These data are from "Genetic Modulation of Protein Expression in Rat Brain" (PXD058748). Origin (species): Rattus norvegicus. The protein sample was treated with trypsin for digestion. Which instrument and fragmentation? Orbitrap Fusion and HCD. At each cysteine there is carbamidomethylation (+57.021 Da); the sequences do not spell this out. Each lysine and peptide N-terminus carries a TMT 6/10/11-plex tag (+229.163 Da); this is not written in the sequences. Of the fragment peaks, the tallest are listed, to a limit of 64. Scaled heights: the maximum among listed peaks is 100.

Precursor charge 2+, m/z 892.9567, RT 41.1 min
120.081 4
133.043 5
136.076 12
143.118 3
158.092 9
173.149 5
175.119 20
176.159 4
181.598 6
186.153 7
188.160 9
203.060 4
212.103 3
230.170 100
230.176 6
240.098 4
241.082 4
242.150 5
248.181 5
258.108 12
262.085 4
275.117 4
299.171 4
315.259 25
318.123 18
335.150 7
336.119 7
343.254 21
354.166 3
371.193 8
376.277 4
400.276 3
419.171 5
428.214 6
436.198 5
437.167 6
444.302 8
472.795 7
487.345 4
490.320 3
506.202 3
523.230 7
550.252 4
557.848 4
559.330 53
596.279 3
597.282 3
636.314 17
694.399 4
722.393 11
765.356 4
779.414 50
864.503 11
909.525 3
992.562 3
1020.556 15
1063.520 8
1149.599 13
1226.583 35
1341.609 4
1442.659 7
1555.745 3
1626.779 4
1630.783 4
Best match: LTDYGLQEISTCR
Reliability: 0.99
Elemental formula: C73[13C]4H126N19[15N]O26S | Calculated mass: 1783.8977 Da | Matched intensity: 80% | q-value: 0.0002 | From protein: STAM-binding protein (Stambp, Q8R424) | Taxon: Rattus norvegicus | Precursor neutral mass: 1783.899 Da
Ion assignments: y1 +R (175.12), y2 +C (335.15), y3 +T (436.20), y4 +S (523.23), y5 +I (636.31), y6 +E (765.36), y9 +GLQ (1063.52), y10 +Y (1226.58), y11 +D (1341.61), y12 +T (1442.66), b1 +L (343.25), b2 +T (444.30), b3 +D (559.33), b4 +Y (722.39), b5 +G (779.41), b7 +LQ (1020.56), b8 +E (1149.60), y1-NH3 (158.09), y2-NH3 (318.12), y3-NH3 (419.17), y4-NH3 (506.20), a1 (315.26), a4 (694.40), a7 (992.56), internal QE-H2O (240.10), internal LQ (242.15), internal QE (258.11), internal TC (262.09), internal GLQ (299.17), internal DYG (336.12), internal LQE (371.19), internal GLQE (428.21), internal TDYG (437.17), imm. C(cam) (133.04), imm. Y (136.08), cleaved tag (230.17)